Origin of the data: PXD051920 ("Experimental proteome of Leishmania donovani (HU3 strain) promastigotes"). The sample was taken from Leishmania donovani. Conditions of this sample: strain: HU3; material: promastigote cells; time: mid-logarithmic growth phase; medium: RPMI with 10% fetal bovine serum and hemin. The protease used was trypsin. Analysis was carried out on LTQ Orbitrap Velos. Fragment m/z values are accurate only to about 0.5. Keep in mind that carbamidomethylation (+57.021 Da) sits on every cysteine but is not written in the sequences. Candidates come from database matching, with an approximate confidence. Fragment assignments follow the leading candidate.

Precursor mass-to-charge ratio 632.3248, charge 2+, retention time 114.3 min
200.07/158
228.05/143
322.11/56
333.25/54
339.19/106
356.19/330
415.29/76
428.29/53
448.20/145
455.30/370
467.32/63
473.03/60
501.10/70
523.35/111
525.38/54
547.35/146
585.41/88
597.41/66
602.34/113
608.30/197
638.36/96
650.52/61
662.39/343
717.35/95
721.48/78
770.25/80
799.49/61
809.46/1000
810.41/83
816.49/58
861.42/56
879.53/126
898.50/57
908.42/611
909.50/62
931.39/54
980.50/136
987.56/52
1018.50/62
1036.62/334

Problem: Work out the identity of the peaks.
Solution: y3 +ASR 333.25, y4 +D 448.20, y5 +V 547.35, y6 +D 662.39, y7 +F 809.46, y8 +V 908.42, y9 +Q 1036.62, b2 +NL 228.05, b3 +Q 356.19, b4 +V 455.30, b5 +F 602.34, b6 +D 717.35, b7 +V 816.49, b8 +D 931.39, y9-H2O 1018.50, b3-NH3 339.19, b5-NH3 585.41, b7-NH3 799.49, a2 200.07, y7 13C 810.41, y8 13C 909.50

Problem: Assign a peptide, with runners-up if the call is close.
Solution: NLQVFDVDASR [confident, 99%]

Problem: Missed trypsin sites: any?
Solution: No, none.

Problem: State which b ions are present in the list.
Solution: b2, b3, b4, b5, b6, b7 and b8.

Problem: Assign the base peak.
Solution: m/z 809.46 is due to y7, that is, the last 7 residues (FDVDASR), charge 1+.

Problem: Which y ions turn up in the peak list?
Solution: y3, y4, y5, y6, y7, y8 and y9.